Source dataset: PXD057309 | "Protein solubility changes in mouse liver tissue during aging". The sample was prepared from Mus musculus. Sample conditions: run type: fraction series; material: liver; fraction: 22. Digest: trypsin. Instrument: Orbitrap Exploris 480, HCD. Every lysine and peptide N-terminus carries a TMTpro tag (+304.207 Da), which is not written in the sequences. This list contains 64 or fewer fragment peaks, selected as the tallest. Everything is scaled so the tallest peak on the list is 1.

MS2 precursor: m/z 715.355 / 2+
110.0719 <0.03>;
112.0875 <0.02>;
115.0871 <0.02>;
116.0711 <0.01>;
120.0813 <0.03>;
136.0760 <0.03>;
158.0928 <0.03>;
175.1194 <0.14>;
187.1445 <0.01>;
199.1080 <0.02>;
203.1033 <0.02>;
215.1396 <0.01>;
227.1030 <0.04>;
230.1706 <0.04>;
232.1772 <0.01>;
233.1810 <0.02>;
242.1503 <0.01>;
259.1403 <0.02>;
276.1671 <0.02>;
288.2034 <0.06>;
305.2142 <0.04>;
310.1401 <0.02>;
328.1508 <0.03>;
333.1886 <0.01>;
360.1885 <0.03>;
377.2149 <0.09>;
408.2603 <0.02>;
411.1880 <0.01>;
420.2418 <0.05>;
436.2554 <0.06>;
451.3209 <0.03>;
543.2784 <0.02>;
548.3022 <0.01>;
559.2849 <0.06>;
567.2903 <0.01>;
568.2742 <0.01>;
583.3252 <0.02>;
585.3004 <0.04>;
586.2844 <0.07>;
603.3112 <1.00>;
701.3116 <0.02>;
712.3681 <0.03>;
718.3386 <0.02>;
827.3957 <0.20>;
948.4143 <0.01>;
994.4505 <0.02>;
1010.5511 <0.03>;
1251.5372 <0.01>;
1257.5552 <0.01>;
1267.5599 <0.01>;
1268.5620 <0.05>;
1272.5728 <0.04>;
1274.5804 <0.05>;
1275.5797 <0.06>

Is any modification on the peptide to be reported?
No, none.

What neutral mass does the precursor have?
1428.695 Da = 2 × (m/z − 1.00728).

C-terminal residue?
Arginine (R)

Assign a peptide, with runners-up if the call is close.
MFEDPETTR (secure)

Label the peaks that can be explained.
112.0875 → Imm-R-NH3
120.0813 → Imm-F
158.0928 → y1-NH3
175.1194 → y1
199.1080 → int. PE-CO
203.1033 → int. TT
227.1030 → int. PE
259.1403 → y2-NH3
276.1671 → y2
305.2142 → tag ion
310.1401 → int. PET-H2O
328.1508 → int. PET
360.1885 → y3-NH3
377.2149 → y3
408.2603 → a1
436.2554 → b1
583.3252 → b2
585.3004 → y5-H2O
586.2844 → y5-NH3
603.3112 → y5
701.3116 → y6-NH3
712.3681 → b3
718.3386 → y6
827.3957 → b4
994.4505 → y8